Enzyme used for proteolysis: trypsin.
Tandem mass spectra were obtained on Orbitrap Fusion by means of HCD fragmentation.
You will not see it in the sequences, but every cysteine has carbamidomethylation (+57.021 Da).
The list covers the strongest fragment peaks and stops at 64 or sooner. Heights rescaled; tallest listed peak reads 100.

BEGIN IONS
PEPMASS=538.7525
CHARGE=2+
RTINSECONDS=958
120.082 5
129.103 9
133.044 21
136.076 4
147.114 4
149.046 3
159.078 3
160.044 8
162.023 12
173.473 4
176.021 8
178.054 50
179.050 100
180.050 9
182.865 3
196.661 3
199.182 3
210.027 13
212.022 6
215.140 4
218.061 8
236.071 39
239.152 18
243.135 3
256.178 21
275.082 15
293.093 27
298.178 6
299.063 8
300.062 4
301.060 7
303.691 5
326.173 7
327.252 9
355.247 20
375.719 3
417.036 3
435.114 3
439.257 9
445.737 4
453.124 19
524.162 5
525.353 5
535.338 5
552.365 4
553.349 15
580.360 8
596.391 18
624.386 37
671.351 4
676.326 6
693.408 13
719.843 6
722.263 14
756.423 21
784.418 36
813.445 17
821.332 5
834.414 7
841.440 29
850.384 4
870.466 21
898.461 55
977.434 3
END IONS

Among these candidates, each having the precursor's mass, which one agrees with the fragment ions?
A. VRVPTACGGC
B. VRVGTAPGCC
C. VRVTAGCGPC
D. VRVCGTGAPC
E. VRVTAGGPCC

Chosen: A (VRVPTACGGC). In terms of matched b and y ions, the counts are 15 for A, 7 for B, 7 for C, 7 for D and 7 for E.

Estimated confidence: 99%
Labelled peaks:
179.050: y1+
898.461: b9+
236.071: y2+
624.386: b6+
784.418: b7+
841.440: b8+
293.093: y3+
756.423: a7+
870.466: a9+
133.044: immonium C(cam)
256.178: b2+
355.247: b3+
453.124: y4+
596.391: a6+
239.152: b2-NH3+
813.445: a8+
275.082: y3-H2O+
553.349: b5+
722.263: y7+
327.252: a3+
218.061: y2-H2O+
298.178: int(VPT)
821.332: y8+
524.162: y5+
525.353: a5+
303.691: b6-H2O++
535.338: b5-H2O+
435.114: y4-H2O+
977.434: y9+